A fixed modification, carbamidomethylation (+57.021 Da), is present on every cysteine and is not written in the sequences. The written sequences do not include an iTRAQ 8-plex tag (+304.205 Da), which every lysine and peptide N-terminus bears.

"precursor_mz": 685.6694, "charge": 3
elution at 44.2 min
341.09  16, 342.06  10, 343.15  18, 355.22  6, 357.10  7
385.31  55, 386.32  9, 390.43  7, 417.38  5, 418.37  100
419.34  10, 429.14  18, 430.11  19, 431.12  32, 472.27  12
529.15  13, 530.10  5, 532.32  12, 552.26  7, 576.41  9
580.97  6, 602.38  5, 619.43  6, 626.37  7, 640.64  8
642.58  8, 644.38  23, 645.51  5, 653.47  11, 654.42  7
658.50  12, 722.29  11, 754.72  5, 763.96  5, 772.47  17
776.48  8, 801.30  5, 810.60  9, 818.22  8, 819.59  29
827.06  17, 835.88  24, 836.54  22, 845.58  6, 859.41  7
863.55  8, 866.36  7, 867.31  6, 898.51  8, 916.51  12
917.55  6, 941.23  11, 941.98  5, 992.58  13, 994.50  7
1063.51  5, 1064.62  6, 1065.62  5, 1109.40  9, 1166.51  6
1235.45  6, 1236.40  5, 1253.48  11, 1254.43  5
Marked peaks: 385.31 -> y3 +PLR | 472.27 -> y4 +S | 644.38 -> y6 +DG | 772.47 -> y7 +Q | 859.41 -> y8 +S | 430.11 -> y8++ | 916.51 -> y9 +G | 1063.51 -> y10 +M[Oxidation] | 532.32 -> y10++ | 819.59 -> y16++ | 418.37 -> b1 +L | 602.38 -> b3 +PS | 776.48 -> b5 +SS | 863.55 -> b6 +S | 992.58 -> b7 +E | 642.58 -> b10++ +M[Oxidation]GS | 763.96 -> b12++ +QD | 835.88 -> b14++ +GS | 941.23 -> b16++ +PL | 626.37 -> y6-H2O | 898.51 -> y9-H2O | 810.60 -> y16-H2O++ | 845.58 -> b6-H2O | 827.06 -> b14-H2O++ | 390.43 -> a1 | 386.32 -> y3 13C | 419.34 -> b1 13C | 645.51 -> y6 13C | 917.55 -> y9 13C
Peptide: LPSSSSEM[Oxidation]GSQDGSPLR
Estimated probability: 0.99
PTMs: oxidation on M8
Calculated mass: 2053.9893 Da
Precursor error: -1.4 ppm
Matched intensity: 58%
Bond coverage: 13 of 16
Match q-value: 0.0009
Measured neutral mass: 2053.986 Da

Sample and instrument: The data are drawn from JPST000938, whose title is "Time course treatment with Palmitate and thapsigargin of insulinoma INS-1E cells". The material is from Rattus rattus. Sample details: material: INS-1E insulinoma cells; strain: INS-1E. The sample was digested using trypsin. MS2 spectra: CID, acquired on LTQ Orbitrap Velos. Fragments were measured at unit resolution, so match them within 0.5 m/z.